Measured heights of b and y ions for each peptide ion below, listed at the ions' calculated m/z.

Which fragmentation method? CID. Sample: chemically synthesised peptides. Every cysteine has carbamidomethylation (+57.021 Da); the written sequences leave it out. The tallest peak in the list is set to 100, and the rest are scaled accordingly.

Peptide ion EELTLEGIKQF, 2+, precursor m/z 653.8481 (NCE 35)
> [1177.646, 1%] <y10>
> [1141.610, 12%] <b10>
> [1048.604, 9%] <y9>
> [1013.551, 30%] <b9>
> [935.520, 19%] <y8>
> [885.456, 46%] <b8>
> [834.472, 20%] <y7>
> [772.372, 6%] <b7>
> [721.388, 36%] <y6>
> [715.351, 14%] <b6>
> [592.345, 61%] <y5>
> [589.327, 3%] <y10²⁺>
> [586.308, 10%] <b5>
> [571.309, 42%] <b10²⁺>
> [535.324, 8%] <y4>
> [524.805, 8%] <y9²⁺>
> [507.279, 4%] <b9²⁺>
> [473.224, 6%] <b4>
> [468.263, 2%] <y8²⁺>
> [422.240, 100%] <y3>
> [417.740, 1%] <y7²⁺>
> [372.177, 5%] <b3>
> [361.198, 1%] <y6²⁺>
> [294.145, 29%] <y2>
> [259.092, 7%] <b2>

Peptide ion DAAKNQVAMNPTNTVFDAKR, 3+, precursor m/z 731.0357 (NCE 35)
> [1464.726, 1%] <y13>
> [1456.685, 1%] <b14>
> [1393.689, 2%] <y12>
> [1355.637, 2%] <b13>
> [1262.649, 10%] <y11>
> [1241.594, 4%] <b12>
> [1148.606, 47%] <y10>
> [1140.547, 2%] <b11>
> [1051.553, 14%] <y9>
> [1043.494, 51%] <b10>
> [1038.536, 4%] <y19²⁺>
> [1003.018, 72%] <y18²⁺>
> [967.499, 18%] <y17²⁺>
> [950.505, 40%] <y8>
> [929.451, 40%] <b9>
> [909.428, 9%] <b17²⁺>
> [903.452, 84%] <y16²⁺>
> [851.914, 6%] <b16²⁺>
> [846.430, 10%] <y15²⁺>
> [836.462, 39%] <y7>
> [798.410, 36%] <b8>
> [782.401, 28%] <y14²⁺>
> [778.380, 11%] <b15²⁺>
> [735.415, 18%] <y6>
> [697.348, 33%] <y12²⁺>
> [678.322, 16%] <b13²⁺>
> [636.346, 68%] <y5>
> [631.828, 28%] <y11²⁺>
> [628.305, 19%] <b6>
> [621.301, 6%] <b12²⁺>
> [574.807, 100%] <y10²⁺>
> [570.777, 6%] <b11²⁺>
> [526.280, 5%] <y9²⁺>
> [522.251, 11%] <b10²⁺>
> [500.246, 7%] <b5>
> [489.278, 9%] <y4>
> [475.756, 5%] <y8²⁺>
> [465.229, 6%] <b9²⁺>
> [418.735, 6%] <y7²⁺>
> [399.709, 19%] <b8²⁺>
> [386.203, 4%] <b4>
> [374.251, 21%] <y3>
> [368.211, 4%] <y6²⁺>
> [364.190, 2%] <b7²⁺>
> [318.677, 2%] <y5²⁺>
> [314.656, 2%] <b6²⁺>
> [303.214, 3%] <y2>
> [258.108, 2%] <b3>
> [245.143, 1%] <y4²⁺>

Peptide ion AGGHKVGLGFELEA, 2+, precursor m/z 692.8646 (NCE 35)
> [1295.674, 1%] <b13>
> [1256.663, 1%] <y12>
> [1199.642, 1%] <y11>
> [1166.632, 7%] <b12>
> [1062.583, 6%] <y10>
> [1053.548, 10%] <b11>
> [934.488, 4%] <y9>
> [924.505, 7%] <b10>
> [835.420, 6%] <y8>
> [778.398, 3%] <y7>
> [777.437, 3%] <b9>
> [720.415, 10%] <b8>
> [665.314, 11%] <y6>
> [657.346, 19%] <y13²⁺>
> [648.341, 100%] <b13²⁺>
> [628.835, 7%] <y12²⁺>
> [608.293, 3%] <y5>
> [607.331, 8%] <b7>
> [600.325, 8%] <y11²⁺>
> [583.819, 28%] <b12²⁺>
> [550.310, 9%] <b6>
> [527.277, 16%] <b11²⁺>
> [462.756, 3%] <b10²⁺>
> [461.224, 2%] <y4>
> [451.241, 5%] <b5>
> [389.222, 1%] <b9²⁺>
> [332.182, 2%] <y3>
> [323.146, 4%] <b4>
> [304.169, 1%] <b7²⁺>
> [219.098, 1%] <y2>

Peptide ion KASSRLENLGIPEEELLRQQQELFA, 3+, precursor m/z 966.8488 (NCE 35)
> [1899.981, 1%] <y16>
> [1880.012, 1%] <b17>
> [1842.960, 1%] <y15>
> [1766.928, 1%] <b16>
> [1729.875, 7%] <y14>
> [1653.844, 1%] <b15>
> [1632.823, 1%] <y13>
> [1524.802, 1%] <b14>
> [1503.780, 1%] <y12>
> [1405.246, 1%] <b24²⁺>
> [1395.759, 1%] <b13>
> [1385.722, 9%] <y24²⁺>
> [1374.738, 2%] <y11>
> [1350.204, 6%] <y23²⁺>
> [1331.712, 100%] <b23²⁺>
> [1275.170, 83%] <b22²⁺>
> [1266.716, 8%] <b12>
> [1245.695, 3%] <y10>
> [1210.648, 49%] <b21²⁺>
> [1169.664, 39%] <b11>
> [1146.619, 54%] <b20²⁺>
> [1132.611, 9%] <y9>
> [1128.579, 2%] <y19²⁺>
> [1082.590, 28%] <b19²⁺>
> [1064.058, 1%] <y18²⁺>
> [1056.580, 5%] <b10>
> [1019.527, 25%] <y8>
> [1018.560, 42%] <b18²⁺>
> [999.558, 5%] <b9>
> [950.494, 5%] <y16²⁺>
> [940.510, 48%] <b17²⁺>
> [886.474, 4%] <b8>
> [883.968, 23%] <b16²⁺>
> [865.441, 16%] <y14²⁺>
> [863.426, 5%] <y7>
> [827.426, 6%] <b15²⁺>
> [772.431, 4%] <b7>
> [762.904, 5%] <b14²⁺>
> [752.394, 1%] <y12²⁺>
> [735.367, 2%] <y6>
> [698.383, 4%] <b13²⁺>
> [643.389, 1%] <b6>
> [623.351, 1%] <y10²⁺>
> [607.309, 3%] <y5>
> [585.336, 33%] <b11²⁺>
> [530.305, 2%] <b5>
> [528.793, 5%] <b10²⁺>
> [510.267, 1%] <y8²⁺>
> [500.283, 3%] <b9²⁺>
> [479.250, 2%] <y4>
> [443.741, 1%] <b8²⁺>
> [386.719, 1%] <b7²⁺>
> [374.203, 1%] <b4>
> [350.207, 2%] <y3>
> [322.198, 1%] <b6²⁺>
> [287.171, 1%] <b3>

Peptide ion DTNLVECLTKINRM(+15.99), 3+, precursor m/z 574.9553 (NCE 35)
> [1180.581, 1%] <y9>
> [1174.577, 1%] <b10>
> [1051.539, 1%] <y8>
> [1046.482, 2%] <b9>
> [945.435, 1%] <b8>
> [891.508, 1%] <y7>
> [832.351, 1%] <b7>
> [804.416, 1%] <y13²⁺>
> [779.406, 4%] <b13²⁺>
> [778.424, 2%] <y6>
> [753.892, 55%] <y12²⁺>
> [701.356, 1%] <b12²⁺>
> [696.871, 28%] <y11²⁺>
> [677.376, 1%] <y5>
> [672.320, 3%] <b6>
> [644.334, 3%] <b11²⁺>
> [640.328, 100%] <y10²⁺>
> [590.794, 31%] <y9²⁺>
> [587.792, 2%] <b10²⁺>
> [549.281, 11%] <y4>
> [543.277, 10%] <b5>
> [526.273, 9%] <y8²⁺>
> [446.258, 2%] <y7²⁺>
> [444.209, 18%] <b4>
> [436.197, 4%] <y3>
> [389.716, 3%] <y6²⁺>
> [339.192, 3%] <y5²⁺>
> [331.125, 8%] <b3>
> [322.154, 1%] <y2>
> [275.144, 1%] <y4²⁺>
> [217.082, 4%] <b2>
> [166.053, 1%] <y1>

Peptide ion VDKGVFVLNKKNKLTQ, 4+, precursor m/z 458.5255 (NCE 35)
> [1100.646, 1%] <b10>
> [1086.663, 1%] <y9>
> [973.579, 1%] <y8>
> [972.551, 1%] <b9>
> [859.536, 1%] <y7>
> [858.508, 1%] <b8>
> [792.485, 1%] <b14²⁺>
> [745.424, 13%] <b7>
> [744.948, 13%] <y13²⁺>
> [731.441, 2%] <y6>
> [716.438, 1%] <y12²⁺>
> [671.896, 1%] <b12²⁺>
> [666.904, 7%] <y11²⁺>
> [646.356, 20%] <b6>
> [614.874, 1%] <b11²⁺>
> [603.346, 3%] <y5>
> [593.369, 67%] <y10²⁺>
> [578.009, 100%] <y15³⁺>
> [562.342, 20%] <b15³⁺>
> [550.827, 1%] <b10²⁺>
> [543.835, 61%] <y9²⁺>
> [539.666, 24%] <y14³⁺>
> [528.659, 1%] <b14³⁺>
> [499.287, 9%] <b5>
> [496.968, 3%] <y13³⁺>
> [490.965, 2%] <b13³⁺>
> [489.303, 1%] <y4>
> [487.293, 24%] <y8²⁺>
> [448.266, 1%] <b12³⁺>
> [444.938, 34%] <y11³⁺>
> [430.272, 2%] <y7²⁺>
> [429.758, 1%] <b8²⁺>
> [410.252, 1%] <b11³⁺>
> [400.219, 2%] <b4>
> [395.915, 15%] <y10³⁺>
> [373.216, 4%] <b7²⁺>
> [366.224, 2%] <y6²⁺>
> [362.893, 9%] <y9³⁺>
> [361.208, 1%] <y3>
> [343.198, 1%] <b3>
> [325.198, 1%] <y8³⁺>
> [323.682, 6%] <b6²⁺>
> [302.177, 1%] <y5²⁺>
> [287.184, 8%] <y7³⁺>
> [250.147, 1%] <b5²⁺>
> [248.124, 2%] <y2>
> [245.155, 1%] <y4²⁺>
> [215.103, 2%] <b2>
> [172.102, 1%] <b3²⁺>
> [147.076, 2%] <y1>

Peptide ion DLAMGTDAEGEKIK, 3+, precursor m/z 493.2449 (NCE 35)
> [1218.531, 1%] <b12>
> [1090.436, 1%] <b11>
> [1047.532, 1%] <y10>
> [990.510, 1%] <y9>
> [961.393, 1%] <b10>
> [889.463, 1%] <y8>
> [775.329, 1%] <b8>
> [774.436, 1%] <y7>
> [704.292, 1%] <b7>
> [703.398, 1%] <y6>
> [681.850, 1%] <y13²⁺>
> [666.311, 2%] <b13²⁺>
> [625.308, 100%] <y12²⁺>
> [609.769, 8%] <b12²⁺>
> [589.790, 18%] <y11²⁺>
> [574.356, 3%] <y5>
> [524.269, 19%] <y10²⁺>
> [517.334, 1%] <y4>
> [495.759, 1%] <y9²⁺>
> [445.235, 2%] <y8²⁺>
> [431.196, 3%] <b4>
> [388.292, 1%] <y3>
> [387.721, 1%] <y7²⁺>
> [352.203, 1%] <y6²⁺>
> [300.155, 5%] <b3>
> [287.682, 1%] <y5²⁺>
> [260.197, 1%] <y2>
> [259.171, 1%] <y4²⁺>
> [229.118, 11%] <b2>
> [194.650, 1%] <y3²⁺>
> [147.113, 1%] <y1>